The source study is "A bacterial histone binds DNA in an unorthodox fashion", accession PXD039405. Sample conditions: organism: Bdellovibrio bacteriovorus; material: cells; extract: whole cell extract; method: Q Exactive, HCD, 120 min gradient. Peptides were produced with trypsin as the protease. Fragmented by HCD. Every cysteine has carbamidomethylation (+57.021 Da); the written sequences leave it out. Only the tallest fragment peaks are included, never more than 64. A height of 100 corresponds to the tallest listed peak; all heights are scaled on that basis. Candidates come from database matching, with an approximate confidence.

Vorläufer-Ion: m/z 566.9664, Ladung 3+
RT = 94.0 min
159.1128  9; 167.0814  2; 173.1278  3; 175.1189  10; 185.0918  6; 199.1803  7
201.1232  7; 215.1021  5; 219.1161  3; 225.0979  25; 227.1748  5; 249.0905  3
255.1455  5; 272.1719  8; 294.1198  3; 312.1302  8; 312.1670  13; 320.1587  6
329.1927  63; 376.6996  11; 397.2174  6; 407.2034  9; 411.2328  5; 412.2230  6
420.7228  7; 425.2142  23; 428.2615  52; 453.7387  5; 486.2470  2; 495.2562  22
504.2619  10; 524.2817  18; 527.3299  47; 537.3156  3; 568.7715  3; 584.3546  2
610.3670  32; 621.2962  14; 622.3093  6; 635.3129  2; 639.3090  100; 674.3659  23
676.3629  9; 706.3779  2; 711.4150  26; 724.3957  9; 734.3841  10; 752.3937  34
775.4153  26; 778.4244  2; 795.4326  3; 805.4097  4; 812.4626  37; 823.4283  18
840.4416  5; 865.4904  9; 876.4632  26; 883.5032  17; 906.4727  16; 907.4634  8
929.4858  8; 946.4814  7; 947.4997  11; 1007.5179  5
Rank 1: HSSIVDLATTM[Oxidation]VVGPR
How sure: 99%
Other possibilities: n/a
Elemental formula: C72H123N21O24S
Theoretical neutral mass: 1697.8771 Da
Error: +0.2 ppm
Matched intensity: 86%
Bonds covered: 14 of 15
Organism: Bdellovibrio bacteriovorus
Measured neutral mass: 1697.877 Da
Order not fixed by the main ion series: H1-S2
Explained peaks:
| m/z | ion |
|---|---|
| 639.3090 | b6 |
| 329.1927 | y3 |
| 428.2615 | y4 |
| 527.3299 | y5 |
| 812.4626 | y8-CH4SO |
| 752.3937 | b7 |
| 610.3670 | y6-CH4SO |
| 876.4632 | y8 |
| 711.4150 | y7-CH4SO |
| 775.4153 | y7 |
| 225.0979 | b2 |
| 425.2142 | b4 |
| 674.3659 | y6 |
| 823.4283 | b8 |
| 524.2817 | b5 |
| 883.5032 | y9-CH4SO |
| 906.4727 | b9-H2O |
| 621.2962 | b6-H2O |
| 312.1670 | y3-NH3 |
| 947.4997 | y9 |
| 376.6996 | b7²⁺ |
| 175.1189 | y1 |
| 734.3841 | b7-H2O |
| 504.2619 | b10-H2O²⁺ |
| 724.3957 | a7 |
| 407.2034 | b4-H2O |
| 272.1719 | y2 |
| 312.1302 | b3 |
| 929.4858 | y9-H2O |
| 201.1232 | internal SI |
| 412.2230 | b8²⁺ |
| 320.1587 | b6²⁺ |
| 397.2174 | a4 |
| 1007.5179 | b10-H2O |
| 215.1021 | internal VD |
| 255.1455 | y2-NH3 |
| 453.7387 | b9-H2O²⁺ |
| 411.2328 | y4-NH3 |
| 294.1198 | b3-H2O |
| 173.1278 | internal SI-CO |
| 249.0905 | internal TM[Oxidation] |
| 795.4326 | a8 |